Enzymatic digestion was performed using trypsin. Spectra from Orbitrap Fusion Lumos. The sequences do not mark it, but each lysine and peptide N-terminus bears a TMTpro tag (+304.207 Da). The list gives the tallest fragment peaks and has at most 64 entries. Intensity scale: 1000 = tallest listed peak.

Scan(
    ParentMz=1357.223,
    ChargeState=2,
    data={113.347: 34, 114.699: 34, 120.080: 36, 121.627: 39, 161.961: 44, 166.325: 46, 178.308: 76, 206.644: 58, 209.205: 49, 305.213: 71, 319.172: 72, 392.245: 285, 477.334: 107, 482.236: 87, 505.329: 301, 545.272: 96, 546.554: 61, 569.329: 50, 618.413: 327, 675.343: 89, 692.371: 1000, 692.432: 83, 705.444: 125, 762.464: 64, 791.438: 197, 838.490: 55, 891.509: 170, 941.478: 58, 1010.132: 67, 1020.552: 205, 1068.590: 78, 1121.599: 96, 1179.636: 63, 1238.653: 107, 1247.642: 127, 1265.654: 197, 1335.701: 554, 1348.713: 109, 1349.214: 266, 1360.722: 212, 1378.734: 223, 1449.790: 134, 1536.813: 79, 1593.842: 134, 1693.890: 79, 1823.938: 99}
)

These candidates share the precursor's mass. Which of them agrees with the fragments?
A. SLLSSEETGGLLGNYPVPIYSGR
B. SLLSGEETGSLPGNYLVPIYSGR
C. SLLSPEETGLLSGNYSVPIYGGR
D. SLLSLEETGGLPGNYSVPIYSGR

B
Count the b and y ions that match: 11 for A, 17 for B, 4 for C and 8 for D.

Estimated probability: 99%
Ions assigned: tag ion = 305.21 | y3 = 319.17 | b1 = 392.25 | a2 = 477.33 | y4 = 482.24 | b2 = 505.33 | int. PGNYL = 545.27 | b3 = 618.41 | y6-NH3 = 675.34 | y6 = 692.37 | b4 = 705.44 | b5 = 762.46 | y7 = 791.44 | b6 = 891.51 | b7 = 1020.55 | b8 = 1121.60 | y11 = 1238.65 | b10-H2O = 1247.64 | b10 = 1265.65 | y12 = 1335.70 | prec-NH3 2+ = 1348.71 | prec-NH3 2+ iso1 = 1349.21 | b11-H2O = 1360.72 | b11 = 1378.73 | y16 = 1693.89